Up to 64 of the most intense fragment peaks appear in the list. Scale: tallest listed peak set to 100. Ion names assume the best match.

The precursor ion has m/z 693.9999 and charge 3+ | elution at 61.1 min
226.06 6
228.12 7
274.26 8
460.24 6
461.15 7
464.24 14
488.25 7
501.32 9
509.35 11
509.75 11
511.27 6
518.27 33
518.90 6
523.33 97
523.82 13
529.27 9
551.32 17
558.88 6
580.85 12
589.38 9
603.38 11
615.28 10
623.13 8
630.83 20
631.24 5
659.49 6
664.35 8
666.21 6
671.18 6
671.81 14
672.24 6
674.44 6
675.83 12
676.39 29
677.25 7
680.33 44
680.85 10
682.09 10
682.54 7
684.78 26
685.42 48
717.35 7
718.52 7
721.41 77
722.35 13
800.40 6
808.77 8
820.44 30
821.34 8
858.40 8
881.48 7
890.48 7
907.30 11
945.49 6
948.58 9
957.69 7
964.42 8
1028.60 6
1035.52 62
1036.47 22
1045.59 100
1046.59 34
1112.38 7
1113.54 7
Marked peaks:
- y4, 464.24
- y5 +S, 551.32
- y6 +L, 664.35
- y7 +G, 721.41
- y8 +V, 820.44
- y9 +Q, 948.58
- y10 +P, 1045.59
- y10++, 523.33
- y11++ +A, 558.88
- b5, 589.38
- b6 +S, 676.39
- b8 +QC[Carbamidomethyl], 964.42
- b9 +A, 1035.52
- b11++ +PQ, 630.83
- b12++ +V, 680.33
- y10-NH3, 1028.60
- b4-NH3, 501.32
- b9-H2O++, 509.35
- b4 or b9++, 518.27
- b12-NH3++ or b12-H2O++, 671.81
- b6 isotope, 677.25
- y7 isotope, 722.35
- y8 isotope, 821.34
- b9 isotope, 1036.47
- y10 isotope, 1046.59
Leading candidate: KFNQASQC[Carbamidomethyl]APQVGLSDMAK (confidence 99%)
Modifications: carbamidomethylation on C8 | Error: -4.7 ppm | Explained intensity: 65% | Bonds covered: 10 of 18 | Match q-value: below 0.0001 | From protein: Uncharacterized protein (AB1Y20_019832, A0AB34JW83) | Residues: 238-256 | Measured neutral mass: 2078.978 Da | Residues the ladder does not order: K1-A5, Q7-C8, D16-K19

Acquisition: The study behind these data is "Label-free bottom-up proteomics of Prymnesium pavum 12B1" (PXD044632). Taxon: Prymnesium parvum. Lyophilized cells lysed in urea/SDS buffer, sonicated, reduced (DTT), alkylated (IAA), trypsin digested; nanoLC C18 (150 mm) 183-min gradient, Orbitrap Fusion positive mode, data-dependent HCD with ion-trap MS2. Sample details: strain: 12B1; material: lyophilized cell pellet; extract: tryptic peptides (urea/SDS lysate). The proteins had been digested by trypsin. Which instrument and fragmentation? Orbitrap Fusion and CID. Low-resolution MS/MS; allow 0.5 m/z on fragment masses.